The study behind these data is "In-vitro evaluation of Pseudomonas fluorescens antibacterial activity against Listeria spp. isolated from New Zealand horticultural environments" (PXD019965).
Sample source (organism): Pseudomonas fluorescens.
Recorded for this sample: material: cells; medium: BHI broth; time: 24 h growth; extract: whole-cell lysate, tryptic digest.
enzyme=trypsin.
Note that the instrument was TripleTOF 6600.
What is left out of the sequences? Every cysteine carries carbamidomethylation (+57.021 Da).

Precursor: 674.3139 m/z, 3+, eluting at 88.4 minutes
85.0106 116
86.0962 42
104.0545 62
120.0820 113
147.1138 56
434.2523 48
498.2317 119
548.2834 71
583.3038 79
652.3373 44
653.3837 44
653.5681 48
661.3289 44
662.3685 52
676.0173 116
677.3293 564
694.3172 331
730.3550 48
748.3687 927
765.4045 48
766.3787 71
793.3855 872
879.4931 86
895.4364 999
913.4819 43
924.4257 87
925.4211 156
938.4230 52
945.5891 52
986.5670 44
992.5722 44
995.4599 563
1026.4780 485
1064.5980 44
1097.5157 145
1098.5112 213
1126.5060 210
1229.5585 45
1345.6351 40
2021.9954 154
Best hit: LHEGEQVMAMFAENMGVK, almost certain, 99%
Modifications: none; Mass error: -0.9 ppm; Matched intensity: 80%; Bond coverage: 9 of 17; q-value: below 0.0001
Marked peaks: 147.1138 y1, 548.2834 y5, 677.3293 y6, 748.3687 y7, 895.4364 y8, 1026.4780 y9, 1097.5157 y10, 694.3172 b6, 793.3855 b7, 924.4257 b8, 995.4599 b9, 498.2317 b9++, 1126.5060 b10, 730.3550 y7-H2O, 1098.5112 a10, 86.0962 Imm-L/I, 104.0545 Imm-M, 120.0820 Imm-F